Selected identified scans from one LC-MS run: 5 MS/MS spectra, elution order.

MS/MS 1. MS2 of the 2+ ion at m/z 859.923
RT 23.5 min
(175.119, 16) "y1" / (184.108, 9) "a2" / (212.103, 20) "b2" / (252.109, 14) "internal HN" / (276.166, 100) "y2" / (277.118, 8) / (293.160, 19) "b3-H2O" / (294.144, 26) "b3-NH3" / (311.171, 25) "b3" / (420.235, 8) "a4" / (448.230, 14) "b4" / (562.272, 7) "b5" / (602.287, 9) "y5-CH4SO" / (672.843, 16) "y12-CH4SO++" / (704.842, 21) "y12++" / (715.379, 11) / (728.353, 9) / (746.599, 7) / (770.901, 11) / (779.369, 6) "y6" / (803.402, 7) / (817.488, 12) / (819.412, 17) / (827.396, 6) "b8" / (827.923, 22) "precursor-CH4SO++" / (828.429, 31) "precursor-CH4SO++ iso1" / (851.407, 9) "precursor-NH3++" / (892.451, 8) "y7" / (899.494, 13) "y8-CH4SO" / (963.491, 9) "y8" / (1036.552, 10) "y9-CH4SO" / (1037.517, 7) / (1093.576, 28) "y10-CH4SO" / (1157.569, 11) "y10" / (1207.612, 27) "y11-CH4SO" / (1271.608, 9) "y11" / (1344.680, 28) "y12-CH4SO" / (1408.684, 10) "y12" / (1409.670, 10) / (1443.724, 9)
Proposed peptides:
1. NPVHNGHALLM(+15.99)QDTR [0.99]

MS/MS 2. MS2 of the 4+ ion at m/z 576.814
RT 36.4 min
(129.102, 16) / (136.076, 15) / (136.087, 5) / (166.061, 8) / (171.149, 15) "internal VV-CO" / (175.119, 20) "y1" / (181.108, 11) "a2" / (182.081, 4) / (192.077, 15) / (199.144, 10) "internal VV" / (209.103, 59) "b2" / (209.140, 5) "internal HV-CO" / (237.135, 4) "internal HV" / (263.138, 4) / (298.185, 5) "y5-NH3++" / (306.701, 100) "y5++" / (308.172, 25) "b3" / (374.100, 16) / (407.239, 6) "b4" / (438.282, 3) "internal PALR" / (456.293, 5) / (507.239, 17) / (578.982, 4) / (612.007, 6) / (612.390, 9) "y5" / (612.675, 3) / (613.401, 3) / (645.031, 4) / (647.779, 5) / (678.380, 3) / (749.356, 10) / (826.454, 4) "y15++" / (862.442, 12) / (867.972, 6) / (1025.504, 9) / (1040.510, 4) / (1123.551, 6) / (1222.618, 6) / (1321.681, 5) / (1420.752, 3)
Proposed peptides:
1. AHVVVM(+15.99)AATNRPNSIDPALRR [0.90]

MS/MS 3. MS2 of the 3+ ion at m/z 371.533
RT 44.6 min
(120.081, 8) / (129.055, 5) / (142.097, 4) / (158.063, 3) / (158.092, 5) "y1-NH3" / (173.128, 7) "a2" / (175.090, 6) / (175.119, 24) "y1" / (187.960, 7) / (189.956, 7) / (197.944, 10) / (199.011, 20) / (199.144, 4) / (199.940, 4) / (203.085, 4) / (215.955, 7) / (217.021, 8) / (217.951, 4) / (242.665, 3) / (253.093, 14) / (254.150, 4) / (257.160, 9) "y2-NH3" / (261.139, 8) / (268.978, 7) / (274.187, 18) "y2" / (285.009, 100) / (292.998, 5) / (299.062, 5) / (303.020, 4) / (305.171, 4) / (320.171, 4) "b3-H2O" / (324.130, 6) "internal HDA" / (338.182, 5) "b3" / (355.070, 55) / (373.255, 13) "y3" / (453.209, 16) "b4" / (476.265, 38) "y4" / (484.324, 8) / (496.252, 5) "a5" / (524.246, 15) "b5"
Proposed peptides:
1. SLHDAICVVR [0.90]

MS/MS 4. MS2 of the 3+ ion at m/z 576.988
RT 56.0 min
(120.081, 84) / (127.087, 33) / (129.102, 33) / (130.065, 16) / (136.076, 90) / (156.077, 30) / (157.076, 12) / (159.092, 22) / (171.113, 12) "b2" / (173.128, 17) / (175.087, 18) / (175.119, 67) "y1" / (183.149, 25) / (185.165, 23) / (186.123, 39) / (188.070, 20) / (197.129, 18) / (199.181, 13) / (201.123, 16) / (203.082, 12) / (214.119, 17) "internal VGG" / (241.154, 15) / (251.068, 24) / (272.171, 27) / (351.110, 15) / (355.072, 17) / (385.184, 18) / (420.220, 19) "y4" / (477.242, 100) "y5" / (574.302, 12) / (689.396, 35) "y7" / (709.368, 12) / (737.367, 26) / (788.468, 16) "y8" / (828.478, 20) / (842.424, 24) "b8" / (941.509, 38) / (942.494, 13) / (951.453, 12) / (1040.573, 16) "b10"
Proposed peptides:
1. LGKGEIDEVVLVGGSTR [0.90]

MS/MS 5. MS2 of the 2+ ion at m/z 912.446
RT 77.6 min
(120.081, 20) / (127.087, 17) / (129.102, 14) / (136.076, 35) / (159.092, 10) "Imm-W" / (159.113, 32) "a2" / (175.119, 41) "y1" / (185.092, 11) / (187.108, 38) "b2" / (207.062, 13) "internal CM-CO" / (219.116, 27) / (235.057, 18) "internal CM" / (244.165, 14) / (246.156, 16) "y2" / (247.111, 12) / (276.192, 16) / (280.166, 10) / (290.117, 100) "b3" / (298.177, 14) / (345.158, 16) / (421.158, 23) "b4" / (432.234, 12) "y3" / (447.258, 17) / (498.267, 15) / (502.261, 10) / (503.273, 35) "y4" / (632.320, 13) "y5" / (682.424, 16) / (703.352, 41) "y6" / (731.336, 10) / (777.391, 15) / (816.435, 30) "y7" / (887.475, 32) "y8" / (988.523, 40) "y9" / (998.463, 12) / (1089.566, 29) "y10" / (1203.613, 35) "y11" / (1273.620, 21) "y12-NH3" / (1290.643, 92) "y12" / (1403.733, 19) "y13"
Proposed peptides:
1. SVCMLSNTTAIAEAWAR [0.90]

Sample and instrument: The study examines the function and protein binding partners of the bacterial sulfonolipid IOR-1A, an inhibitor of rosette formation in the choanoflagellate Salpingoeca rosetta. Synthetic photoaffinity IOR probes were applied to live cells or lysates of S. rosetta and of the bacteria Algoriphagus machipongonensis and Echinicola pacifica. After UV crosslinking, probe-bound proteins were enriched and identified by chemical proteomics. The proteins underwent trypsin digestion.